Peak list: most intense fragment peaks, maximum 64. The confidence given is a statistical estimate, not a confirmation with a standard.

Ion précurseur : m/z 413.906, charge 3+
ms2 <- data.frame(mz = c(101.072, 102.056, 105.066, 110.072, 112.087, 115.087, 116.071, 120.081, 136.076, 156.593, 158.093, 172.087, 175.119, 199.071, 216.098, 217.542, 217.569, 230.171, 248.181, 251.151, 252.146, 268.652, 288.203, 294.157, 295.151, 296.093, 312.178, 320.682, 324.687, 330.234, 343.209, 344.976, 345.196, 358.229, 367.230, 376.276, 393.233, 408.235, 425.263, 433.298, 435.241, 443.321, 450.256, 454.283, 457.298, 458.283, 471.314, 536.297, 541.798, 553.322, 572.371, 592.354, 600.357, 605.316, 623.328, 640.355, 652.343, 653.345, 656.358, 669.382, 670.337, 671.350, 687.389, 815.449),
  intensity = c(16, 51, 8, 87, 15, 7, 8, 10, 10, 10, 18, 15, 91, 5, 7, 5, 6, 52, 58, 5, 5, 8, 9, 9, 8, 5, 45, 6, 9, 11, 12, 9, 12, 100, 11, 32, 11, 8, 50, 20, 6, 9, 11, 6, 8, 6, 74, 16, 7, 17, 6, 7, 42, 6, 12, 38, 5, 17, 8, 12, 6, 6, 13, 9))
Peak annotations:
* 101.07 = immonium Q
* 102.06 = immonium E
* 110.07 = immonium H
* 112.09 = immonium R-NH3
* 156.59 = y2++
* 158.09 = y1-NH3+
* 175.12 = y1+
* 216.10 = internal-SQ
* 230.17 = intact tag
* 251.15 = internal-LH
* 268.65 = y4-NH3++
* 295.15 = y2-NH3+
* 312.18 = y2+
* 320.68 = y5++
* 330.23 = a1+
* 358.23 = b1+
* 408.24 = p-NH3+++
* 425.26 = y3+
* 443.32 = a2+
* 454.28 = b2-NH3+
* 471.31 = b2+
* 536.30 = y4-NH3+
* 553.32 = y4+
* 600.36 = b3+
* 623.33 = y5-NH3+
* 640.36 = y5+
* 669.38 = b4-H2O+
* 687.39 = b4+
* 815.45 = b5+
Leading candidate: [TMT6plex]-QLESQLHR
How sure: 0.99
Molecular formula: C50[13C]4H91N16[15N]O16 | Bond coverage: 7 of 7 | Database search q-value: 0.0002 | Observed mass: 1238.696 Da

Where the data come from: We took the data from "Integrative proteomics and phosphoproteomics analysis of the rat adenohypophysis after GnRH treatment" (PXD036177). Material from Rattus norvegicus was analysed. Sample conditions: material: adenohypophysis; multiplexed conditions: negative control and GnRH (gonadorelin) treated. enzyme=trypsin. Mass spectrometer Q Exactive HF, fragmentation HCD.